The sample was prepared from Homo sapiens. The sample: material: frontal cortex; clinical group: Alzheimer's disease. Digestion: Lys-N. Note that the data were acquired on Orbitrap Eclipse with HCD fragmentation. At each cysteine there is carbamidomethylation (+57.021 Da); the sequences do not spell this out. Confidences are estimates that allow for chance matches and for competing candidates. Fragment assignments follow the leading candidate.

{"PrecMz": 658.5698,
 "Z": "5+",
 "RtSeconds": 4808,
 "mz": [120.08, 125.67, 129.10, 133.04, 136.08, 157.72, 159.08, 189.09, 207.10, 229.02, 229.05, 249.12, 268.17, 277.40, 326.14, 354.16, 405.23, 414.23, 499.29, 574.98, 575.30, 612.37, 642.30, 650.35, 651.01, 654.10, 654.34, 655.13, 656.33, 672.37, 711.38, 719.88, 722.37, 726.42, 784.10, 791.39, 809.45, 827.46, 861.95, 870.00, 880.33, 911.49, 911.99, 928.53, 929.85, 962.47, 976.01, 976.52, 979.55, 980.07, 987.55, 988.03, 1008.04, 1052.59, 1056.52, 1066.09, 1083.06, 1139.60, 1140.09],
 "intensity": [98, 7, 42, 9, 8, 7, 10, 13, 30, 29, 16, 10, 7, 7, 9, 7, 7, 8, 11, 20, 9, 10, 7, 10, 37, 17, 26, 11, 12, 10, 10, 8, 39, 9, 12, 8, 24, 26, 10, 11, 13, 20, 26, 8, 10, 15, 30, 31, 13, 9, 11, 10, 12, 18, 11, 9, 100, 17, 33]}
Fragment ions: y4 405.23, y20 2+ 1052.59, b4 499.29, b5 +I 612.37, b6 +N 726.42, b7 +T 827.46, b7 2+ 414.23, b19 2+ 988.03, b2-H2O 2+ 120.08, b7-H2O 809.45
Sequences that fit:
1) KQIEINTISASFGGLASRTPAVHRHVLSVLS	60%
Precursor neutral mass: 3287.813 Da